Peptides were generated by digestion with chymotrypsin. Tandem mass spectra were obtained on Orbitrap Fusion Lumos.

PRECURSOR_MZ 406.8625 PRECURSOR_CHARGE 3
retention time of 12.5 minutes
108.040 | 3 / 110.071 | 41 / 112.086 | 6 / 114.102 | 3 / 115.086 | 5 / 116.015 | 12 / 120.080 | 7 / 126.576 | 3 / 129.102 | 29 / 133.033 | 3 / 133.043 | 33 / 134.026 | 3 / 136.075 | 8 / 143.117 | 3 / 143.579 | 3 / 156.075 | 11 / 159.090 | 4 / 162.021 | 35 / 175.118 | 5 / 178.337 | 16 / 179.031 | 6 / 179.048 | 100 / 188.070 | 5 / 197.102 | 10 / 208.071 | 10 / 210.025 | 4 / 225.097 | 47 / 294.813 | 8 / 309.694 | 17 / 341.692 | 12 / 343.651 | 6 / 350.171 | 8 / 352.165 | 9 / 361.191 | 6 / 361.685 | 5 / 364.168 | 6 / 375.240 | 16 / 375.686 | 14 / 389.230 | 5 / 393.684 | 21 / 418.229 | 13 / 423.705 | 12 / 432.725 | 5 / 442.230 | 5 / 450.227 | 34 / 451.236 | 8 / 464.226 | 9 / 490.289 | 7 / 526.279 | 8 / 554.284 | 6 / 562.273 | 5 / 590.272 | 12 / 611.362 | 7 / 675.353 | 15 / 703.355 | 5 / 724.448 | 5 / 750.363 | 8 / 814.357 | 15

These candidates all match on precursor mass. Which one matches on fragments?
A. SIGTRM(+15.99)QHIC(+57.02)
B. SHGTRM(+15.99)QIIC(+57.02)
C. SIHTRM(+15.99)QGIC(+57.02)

Answer: B
b and y ions that find a matching peak: 2 for A, 5 for B and 2 for C.

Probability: 0.99
Peak annotations:
* 179.048 = y_1
* 225.097 = b_2
* 343.651 = b_6++
* 814.357 = b_7
* 464.226 = b_8++
* 750.363 = b_7-CH4SO
* 197.102 = a_2
* 110.071 = immonium H
* 112.086 = immonium R-NH3
* 133.043 = immonium C(cam)